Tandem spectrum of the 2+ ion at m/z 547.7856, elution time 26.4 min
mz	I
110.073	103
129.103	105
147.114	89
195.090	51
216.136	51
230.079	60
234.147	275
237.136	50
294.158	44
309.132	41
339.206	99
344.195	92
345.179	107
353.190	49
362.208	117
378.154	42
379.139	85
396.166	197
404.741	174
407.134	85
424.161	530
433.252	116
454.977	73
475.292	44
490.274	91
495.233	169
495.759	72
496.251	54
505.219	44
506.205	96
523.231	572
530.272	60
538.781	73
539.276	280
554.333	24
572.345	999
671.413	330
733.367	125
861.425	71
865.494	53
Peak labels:
ion	m/z
y1 +K	147.114
y2 +S	234.147
y3 +Q	362.208
y4 +I	475.292
y5 +P	572.345
y6 +V	671.413
y7 2+ +H	404.741
y8 +G	865.494
y8 2+	433.252
y9 2+ +N	490.274
b2 +DN	230.079
b4 +GH	424.161
b5 +V	523.231
b7 +PI	733.367
b8 +Q	861.425
y1-H2O	129.103
y2-H2O	216.136
y3-H2O	344.195
y3-NH3	345.179
y5-H2O	554.333
b4-NH3	407.134
b5-H2O	505.219
b5-NH3	506.205
a4	396.166
a5	495.233
precursor-H2O 2+	538.781
precursor-NH3 2+	539.276
int GH	195.090
int HV	237.136
int GHV	294.158
int NGH	309.132
int PIQ	339.206
imm. H	110.073
Candidates, best first:
  DNGHVPIQSK: 99%
Mods: none
Protein's organism: Homo sapiens
Measured neutral mass: 1093.557 Da
Order not shown by the fragments: none

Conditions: Organism: Homo sapiens. Fragmentation method: HCD.